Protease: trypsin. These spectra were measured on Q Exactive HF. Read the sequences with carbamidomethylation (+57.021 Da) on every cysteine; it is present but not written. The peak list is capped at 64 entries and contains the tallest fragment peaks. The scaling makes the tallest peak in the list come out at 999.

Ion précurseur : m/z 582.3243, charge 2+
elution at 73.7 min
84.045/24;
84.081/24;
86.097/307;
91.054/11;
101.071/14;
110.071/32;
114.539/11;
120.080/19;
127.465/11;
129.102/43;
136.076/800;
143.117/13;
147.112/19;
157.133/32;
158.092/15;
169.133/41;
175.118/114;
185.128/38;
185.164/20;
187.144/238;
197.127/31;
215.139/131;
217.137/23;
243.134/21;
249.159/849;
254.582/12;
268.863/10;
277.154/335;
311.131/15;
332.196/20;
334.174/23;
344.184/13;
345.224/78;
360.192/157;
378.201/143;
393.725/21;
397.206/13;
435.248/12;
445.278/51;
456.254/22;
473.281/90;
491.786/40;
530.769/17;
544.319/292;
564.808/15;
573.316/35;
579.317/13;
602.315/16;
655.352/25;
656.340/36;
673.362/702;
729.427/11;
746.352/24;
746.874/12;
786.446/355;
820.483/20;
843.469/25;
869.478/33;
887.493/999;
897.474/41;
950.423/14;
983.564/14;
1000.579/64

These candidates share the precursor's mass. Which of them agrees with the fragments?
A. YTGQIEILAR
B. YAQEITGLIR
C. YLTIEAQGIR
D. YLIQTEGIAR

C, peptide YLTIEAQGIR.

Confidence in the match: very high, 99%
What each peak is: 84.045 = imm. E-H2O, 86.097 = imm. L/I, 101.071 = imm. Q, 136.076 = imm. Y, 158.092 = y1-NH3, 175.118 = y1, 187.144 = int. LT-CO, 197.127 = int. LT-H2O, 215.139 = int. LT, 243.134 = int. IE, 249.159 = a2, 277.154 = b2, 344.184 = int. TIE, 345.224 = y3, 360.192 = b3-H2O, 378.201 = b3, 393.725 = y7++, 435.248 = y8-H2O++, 456.254 = y4-NH3, 473.281 = y4, 491.786 = y9-H2O++, 544.319 = y5, 573.316 = precursor-H2O++, 602.315 = b5-H2O, 655.352 = y6-H2O, 656.340 = y6-NH3, 673.362 = y6, 786.446 = y7, 869.478 = y8-H2O, 887.493 = y8, 1000.579 = y9